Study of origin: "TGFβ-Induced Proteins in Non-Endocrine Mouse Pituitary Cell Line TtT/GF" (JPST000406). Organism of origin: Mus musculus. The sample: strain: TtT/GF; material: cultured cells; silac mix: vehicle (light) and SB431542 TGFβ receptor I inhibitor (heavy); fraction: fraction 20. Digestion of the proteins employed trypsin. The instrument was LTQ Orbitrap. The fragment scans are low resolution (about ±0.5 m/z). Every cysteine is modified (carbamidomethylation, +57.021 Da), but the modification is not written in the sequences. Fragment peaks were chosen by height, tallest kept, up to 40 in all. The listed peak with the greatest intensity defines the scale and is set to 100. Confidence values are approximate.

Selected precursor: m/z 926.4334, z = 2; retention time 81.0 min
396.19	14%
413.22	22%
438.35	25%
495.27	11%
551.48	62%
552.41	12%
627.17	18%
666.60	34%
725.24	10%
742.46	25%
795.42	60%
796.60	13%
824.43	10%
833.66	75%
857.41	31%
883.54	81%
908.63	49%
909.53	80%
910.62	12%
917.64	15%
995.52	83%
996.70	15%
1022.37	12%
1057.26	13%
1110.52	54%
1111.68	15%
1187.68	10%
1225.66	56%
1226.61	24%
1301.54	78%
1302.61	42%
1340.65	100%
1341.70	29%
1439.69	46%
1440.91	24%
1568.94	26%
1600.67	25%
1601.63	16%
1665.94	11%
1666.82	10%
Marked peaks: 438.35 -> y4, 551.48 -> y5 +L, 666.60 -> y6 +D, 795.42 -> y7 +E, 908.63 -> y8 +I, 995.52 -> y9 +S, 1110.52 -> y10 +D, 1225.66 -> y11 +D, 1340.65 -> y12 +D, 1439.69 -> y13 +V, 1568.94 -> y14 +E, 1665.94 -> y15 +P, 833.66 -> y15++, 413.22 -> b3 +WPE, 627.17 -> b5 +VD, 742.46 -> b6 +D, 857.41 -> b7 +D, 1301.54 -> b11, 1600.67 -> b14 +LGE, 824.43 -> y15-H2O++, 396.19 -> b3-NH3, 495.27 -> b4-NH3, 917.64 -> precursor-H2O++, 552.41 -> y5 M+1, 796.60 -> y7 M+1, 996.70 -> y9 M+1, 1111.68 -> y10 M+1, 1226.61 -> y11 M+1, 1302.61 -> b11 M+1, 1341.70 -> y12 M+1, 1601.63 -> b14 M+1, 1666.82 -> y15 M+1
Peptide call: WPEVDDDSIEDLGEVK[+6.0201] (0.99)
Modified residues: a heavy SILAC label on K16
Chemical formula: C74[13C]6H120N18O32
Theoretical neutral mass: 1850.8517 Da
Precursor error: +0.3 ppm
Intensity explained: 82%
Cleavages seen: 13 of 15
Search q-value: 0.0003
Protein: Density-regulated protein (Denr, Q9CQJ6)
Residues: 182-197
Neutral mass: 1850.852 Da
Residues the ladder does not order: G13-E14, V15-K16